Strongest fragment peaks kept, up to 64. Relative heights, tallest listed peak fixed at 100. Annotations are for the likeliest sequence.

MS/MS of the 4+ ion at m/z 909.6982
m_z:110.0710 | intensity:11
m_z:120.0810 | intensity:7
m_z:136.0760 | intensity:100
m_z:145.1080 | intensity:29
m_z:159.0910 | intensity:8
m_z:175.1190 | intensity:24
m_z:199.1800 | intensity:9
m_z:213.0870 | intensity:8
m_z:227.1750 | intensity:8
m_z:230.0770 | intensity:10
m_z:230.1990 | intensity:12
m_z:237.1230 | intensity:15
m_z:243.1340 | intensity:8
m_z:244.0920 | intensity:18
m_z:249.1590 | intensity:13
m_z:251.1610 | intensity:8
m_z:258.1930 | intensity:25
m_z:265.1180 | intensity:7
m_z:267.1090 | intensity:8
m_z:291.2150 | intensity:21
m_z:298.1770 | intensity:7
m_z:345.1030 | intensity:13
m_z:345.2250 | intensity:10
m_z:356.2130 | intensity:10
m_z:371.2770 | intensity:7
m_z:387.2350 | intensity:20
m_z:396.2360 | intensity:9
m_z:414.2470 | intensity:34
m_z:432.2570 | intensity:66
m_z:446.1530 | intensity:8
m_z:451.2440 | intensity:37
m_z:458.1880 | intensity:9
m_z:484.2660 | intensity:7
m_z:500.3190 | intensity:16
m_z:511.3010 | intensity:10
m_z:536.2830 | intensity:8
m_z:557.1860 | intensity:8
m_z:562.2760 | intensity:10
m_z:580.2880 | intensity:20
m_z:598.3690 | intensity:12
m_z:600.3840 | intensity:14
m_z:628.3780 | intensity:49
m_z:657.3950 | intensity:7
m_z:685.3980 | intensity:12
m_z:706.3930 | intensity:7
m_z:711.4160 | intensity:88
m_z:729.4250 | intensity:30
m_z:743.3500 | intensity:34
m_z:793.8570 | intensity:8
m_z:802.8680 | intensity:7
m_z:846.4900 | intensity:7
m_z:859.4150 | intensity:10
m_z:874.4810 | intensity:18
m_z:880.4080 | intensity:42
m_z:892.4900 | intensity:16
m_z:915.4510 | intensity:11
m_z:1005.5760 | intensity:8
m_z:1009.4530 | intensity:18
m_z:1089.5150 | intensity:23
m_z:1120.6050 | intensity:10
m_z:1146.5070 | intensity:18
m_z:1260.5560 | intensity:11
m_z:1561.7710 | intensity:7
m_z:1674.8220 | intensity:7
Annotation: Imm-Y at 136.0760, b6-H2O at 711.4160, b3 at 432.2570, b5 at 628.3780, y5 at 880.4080, y2 at 451.2440, b3-H2O at 414.2470, y4 at 743.3500, b6 at 729.4250, intact tag at 145.1080, b1 at 258.1930, y1 at 291.2150, y3 at 580.2880, y7 at 1146.5070, internal DQ at 244.0920, y6 at 1009.4530, b7-H2O at 874.4810, b7 at 892.4900, internal TY-CO at 237.1230, a5 at 600.3840, internal DDN at 345.1030, a1 at 230.1990, y13 2+ at 915.4510, Imm-H at 110.0710, y8 at 1260.5560, b2 at 345.2250, internal DN at 230.0770, b9 at 1120.6050, y3-H2O at 562.2760, b4-H2O at 511.3010, internal II-CO at 199.1800, internal DDNI at 458.1880, y11-NH3 2+ at 793.8570, internal IE at 243.1340, internal TDDN at 446.1530, internal HE at 267.1090, b8 at 1005.5760, internal II at 227.1750, internal TY at 265.1180, internal PVT at 298.1770
Hits:
1. (itraq4)-LSSPVTYIDQTDDNIIIETLNHEHYEC(cam)K(itraq4) - very high, 99%
Chemical formula: C153[13C]6H247N39[15N]2O54S
Precursor error: -1.9 ppm
Explained intensity: 78%
Bonds covered: 17 of 27
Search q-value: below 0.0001
Precursor neutral mass: 3634.764 Da

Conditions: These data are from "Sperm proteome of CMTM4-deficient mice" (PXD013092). The analysed material came from Mus musculus. Conditions of this sample: material: sperm; itraq mix: Cmtm4 knockout and wild type. Enzyme used for proteolysis: trypsin. What were the spectra measured on? Q Exactive.